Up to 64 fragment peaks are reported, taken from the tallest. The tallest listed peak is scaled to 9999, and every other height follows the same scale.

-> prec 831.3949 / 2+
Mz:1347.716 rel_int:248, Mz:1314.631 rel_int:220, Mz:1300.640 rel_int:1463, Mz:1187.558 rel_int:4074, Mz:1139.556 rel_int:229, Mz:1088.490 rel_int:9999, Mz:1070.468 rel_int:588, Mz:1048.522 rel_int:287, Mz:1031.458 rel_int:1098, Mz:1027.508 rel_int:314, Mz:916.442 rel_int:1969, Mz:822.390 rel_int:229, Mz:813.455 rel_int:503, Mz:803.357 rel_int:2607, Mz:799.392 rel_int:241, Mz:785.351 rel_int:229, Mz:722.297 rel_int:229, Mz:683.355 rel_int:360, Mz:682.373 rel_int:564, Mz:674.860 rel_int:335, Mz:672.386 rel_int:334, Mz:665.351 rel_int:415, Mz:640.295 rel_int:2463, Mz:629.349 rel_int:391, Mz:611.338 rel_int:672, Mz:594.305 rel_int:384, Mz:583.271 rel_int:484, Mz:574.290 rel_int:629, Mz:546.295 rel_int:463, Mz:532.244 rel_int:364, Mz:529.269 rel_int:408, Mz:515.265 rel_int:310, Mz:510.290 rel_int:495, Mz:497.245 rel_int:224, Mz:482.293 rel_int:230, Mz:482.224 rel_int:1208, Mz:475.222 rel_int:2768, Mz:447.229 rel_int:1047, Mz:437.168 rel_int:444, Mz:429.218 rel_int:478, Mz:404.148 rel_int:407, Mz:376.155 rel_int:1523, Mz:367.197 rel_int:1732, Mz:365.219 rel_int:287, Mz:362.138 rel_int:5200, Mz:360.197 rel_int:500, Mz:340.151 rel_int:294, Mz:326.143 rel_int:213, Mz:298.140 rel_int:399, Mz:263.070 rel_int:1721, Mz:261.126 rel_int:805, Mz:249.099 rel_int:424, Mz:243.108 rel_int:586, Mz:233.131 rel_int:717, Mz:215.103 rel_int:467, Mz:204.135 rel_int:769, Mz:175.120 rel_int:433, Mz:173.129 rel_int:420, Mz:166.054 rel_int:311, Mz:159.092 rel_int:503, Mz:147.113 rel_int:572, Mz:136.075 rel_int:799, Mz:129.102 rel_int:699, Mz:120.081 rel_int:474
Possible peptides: {"VDM[+15.9949]LVGDIYGTDYGK": "90%"}
Mods: oxidation on M3
Molecular formula: C73H112N16O26S
Intensity explained: 78%
Protein match: Pantothenate kinase (SMACR_02883, A0A8S8ZNU2)
Location: 367-381
Taxon: Sordaria macrospora
Peak annotations:
147.113 → y1 +K
204.135 → y2 +G
367.197 → y3 +Y
482.224 → y4 +D
583.271 → y5 +T
640.295 → y6 +G
803.357 → y7 +Y
916.442 → y8 +I
1088.490 → y10 +GD
1187.558 → y11 +V
1300.640 → y12 +L
215.103 → b2 +VD
362.138 → b3 +M[+15.9949]
475.222 → b4 +L
574.290 → b5 +V
129.102 → y1-H2O
785.351 → y7-H2O
298.140 → b3-CH4SO
510.290 → b5-CH4SO
447.229 → a4
546.295 → a5
799.392 → p-CH4SO 2+
822.390 → p-H2O 2+
233.131 → int M[+15.9949]L-CO
261.126 → int M[+15.9949]L
263.070 → int DM[+15.9949]
360.197 → int M[+15.9949]LV
376.155 → int DM[+15.9949]L
437.168 → int YGTD
136.075 → immonium Y

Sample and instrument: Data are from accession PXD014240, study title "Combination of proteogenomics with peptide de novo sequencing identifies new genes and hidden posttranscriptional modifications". The sample was prepared from Sordaria macrospora. Recorded for this sample: strain: R19027 (wild type); genotype: wild type; genome: PRJNA391581; material: mycelium; time: 7 days; medium: BMM liquid medium; method: trypsin digestion, pH 8. Protease: trypsin.